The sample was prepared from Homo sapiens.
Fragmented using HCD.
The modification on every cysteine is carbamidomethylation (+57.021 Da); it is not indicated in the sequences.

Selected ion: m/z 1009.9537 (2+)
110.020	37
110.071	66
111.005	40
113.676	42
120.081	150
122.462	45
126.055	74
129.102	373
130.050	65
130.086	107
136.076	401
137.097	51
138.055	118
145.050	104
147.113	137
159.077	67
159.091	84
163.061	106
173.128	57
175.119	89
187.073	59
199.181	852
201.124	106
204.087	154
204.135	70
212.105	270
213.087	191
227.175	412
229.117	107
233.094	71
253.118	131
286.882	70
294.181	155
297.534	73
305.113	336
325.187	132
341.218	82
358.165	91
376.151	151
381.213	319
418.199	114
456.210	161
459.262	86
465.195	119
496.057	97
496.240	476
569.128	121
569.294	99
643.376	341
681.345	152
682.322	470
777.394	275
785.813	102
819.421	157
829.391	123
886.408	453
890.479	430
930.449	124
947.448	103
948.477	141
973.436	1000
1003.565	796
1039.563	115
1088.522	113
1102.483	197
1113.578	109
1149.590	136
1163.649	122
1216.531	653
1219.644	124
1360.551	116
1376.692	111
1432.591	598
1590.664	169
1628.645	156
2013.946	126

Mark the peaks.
{"147.11": "y1 +K", "294.18": "y2 +F", "381.21": "y3 +S", "496.24": "y4 +D", "682.32": "y5 +W", "829.39": "y6 +F", "886.41": "y7 +G", "973.44": "y8 +S", "1102.48": "y9 +E", "1216.53": "y10 +N", "1432.59": "y12 +SE", "1590.66": "y14 +GT", "227.18": "b2 +LL", "129.10": "y1-H2O", "130.09": "y1-NH3", "569.29": "b6-H2O", "199.18": "a2", "159.08": "internal GT", "173.13": "internal LS-CO", "201.12": "internal LS", "120.08": "imm. F", "159.09": "imm. W"}

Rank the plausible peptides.
1. LLSDGTSENESGFWDSFK (confidence 99%)

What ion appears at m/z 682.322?
That peak, m/z 682.322, is y5: the last 5 residues (WDSFK), charge 1+.

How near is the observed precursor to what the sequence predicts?
The error is +1.2 ppm, given a calculated m/z of 1009.9525.